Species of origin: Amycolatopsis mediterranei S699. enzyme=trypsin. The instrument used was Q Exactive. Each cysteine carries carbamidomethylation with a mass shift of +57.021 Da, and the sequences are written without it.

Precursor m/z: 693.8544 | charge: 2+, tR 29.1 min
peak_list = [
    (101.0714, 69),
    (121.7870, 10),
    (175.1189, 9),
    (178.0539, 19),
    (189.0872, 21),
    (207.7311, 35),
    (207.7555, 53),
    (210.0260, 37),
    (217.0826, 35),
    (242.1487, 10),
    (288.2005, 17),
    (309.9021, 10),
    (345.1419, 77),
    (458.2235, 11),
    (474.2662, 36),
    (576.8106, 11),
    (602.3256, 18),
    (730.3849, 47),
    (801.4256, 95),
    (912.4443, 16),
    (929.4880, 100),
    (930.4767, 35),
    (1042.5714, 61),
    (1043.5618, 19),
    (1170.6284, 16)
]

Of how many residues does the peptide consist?
12 amino acid residues.

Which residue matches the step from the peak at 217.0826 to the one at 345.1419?
The gap amounts to 128.0593; the matching residue is glutamine (Q) at residue mass 128.0586.

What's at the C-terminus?
R, arginine.

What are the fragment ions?
175.1189	y1
288.2005	y2
474.2662	y4
602.3256	y5
730.3849	y6
801.4256	y7
929.4880	y8
1042.5714	y9
1170.6284	y10
217.0826	b2
345.1419	b3
458.2235	b4
912.4443	y8-NH3
576.8106	y10-H2O²⁺
189.0872	a2
242.1487	internal QL
101.0714	Q immonium

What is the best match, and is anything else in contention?
SEQLQAQQGELR
P(correct): 99%